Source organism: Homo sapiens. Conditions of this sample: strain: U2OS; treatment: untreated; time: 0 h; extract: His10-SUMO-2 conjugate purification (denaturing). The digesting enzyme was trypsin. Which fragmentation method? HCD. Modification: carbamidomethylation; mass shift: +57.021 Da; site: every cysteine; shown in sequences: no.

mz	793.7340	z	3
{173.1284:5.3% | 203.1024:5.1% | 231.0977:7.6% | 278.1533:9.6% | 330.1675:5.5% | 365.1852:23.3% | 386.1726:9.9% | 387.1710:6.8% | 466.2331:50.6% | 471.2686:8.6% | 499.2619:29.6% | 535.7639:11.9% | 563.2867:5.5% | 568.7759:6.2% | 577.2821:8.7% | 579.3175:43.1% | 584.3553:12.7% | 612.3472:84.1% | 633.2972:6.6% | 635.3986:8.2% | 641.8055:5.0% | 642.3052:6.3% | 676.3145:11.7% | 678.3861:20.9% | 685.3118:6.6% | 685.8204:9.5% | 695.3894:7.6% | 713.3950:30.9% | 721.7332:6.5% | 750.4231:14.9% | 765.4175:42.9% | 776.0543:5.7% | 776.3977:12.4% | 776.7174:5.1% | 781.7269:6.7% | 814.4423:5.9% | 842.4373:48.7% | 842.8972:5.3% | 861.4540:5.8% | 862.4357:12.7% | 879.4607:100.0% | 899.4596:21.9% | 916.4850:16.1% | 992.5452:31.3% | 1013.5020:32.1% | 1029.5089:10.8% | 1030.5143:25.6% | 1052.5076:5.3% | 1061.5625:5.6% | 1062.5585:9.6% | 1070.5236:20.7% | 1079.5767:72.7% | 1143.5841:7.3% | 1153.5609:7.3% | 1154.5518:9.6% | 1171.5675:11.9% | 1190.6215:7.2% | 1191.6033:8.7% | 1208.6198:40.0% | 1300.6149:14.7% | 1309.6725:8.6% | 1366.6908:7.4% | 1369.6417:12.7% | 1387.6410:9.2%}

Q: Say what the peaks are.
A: y2 +MK at 278.15, y3 +S at 365.19, y4 +T at 466.23, y5 +I at 579.32, y6 +V at 678.39, y7 +S at 765.42, y8 +N at 879.46, y9 +L at 992.55, y10 +S at 1079.58, y11 +E at 1208.62, y12 +T at 1309.67, y13 +G at 1366.69, b4 at 499.26, b5 +I at 612.35, b6 +T at 713.40, b7 +E at 842.44, b8 +G at 899.46, b9 +N at 1013.50, b10 +G at 1070.52, b10^2 at 535.76, b11 +T at 1171.57, b12 +E at 1300.61, b13 +S at 1387.64, y8-18 at 861.45, y8-17 at 862.44, y10-18 at 1061.56, y10-17 at 1062.56, y11-17 at 1191.60, b6-18 at 695.39, b10-18 at 1052.51, b11-18 at 1153.56, b11-17 at 1154.55, b11-18^2 at 577.28, b12-18^2 at 641.81, b13-18 at 1369.64, b16-17^2 at 842.90, a4 at 471.27, a5 at 584.36, a7 at 814.44, int(TE-28) at 203.10, int(TE) at 231.10, int(ESL) at 330.17, b12-18^2 isotope at 642.31

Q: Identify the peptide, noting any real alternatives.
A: DRNIITEGNGTESLNSVITSMK
Match confidence: confident

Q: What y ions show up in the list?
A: y2, y3, y4, y5, y6, y7, y8, y9, y10, y11, y12 and y13.

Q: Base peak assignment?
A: You are looking at y8 at m/z 879.4607, which corresponds to the last 8 residues (NSVITSMK), charge 1+.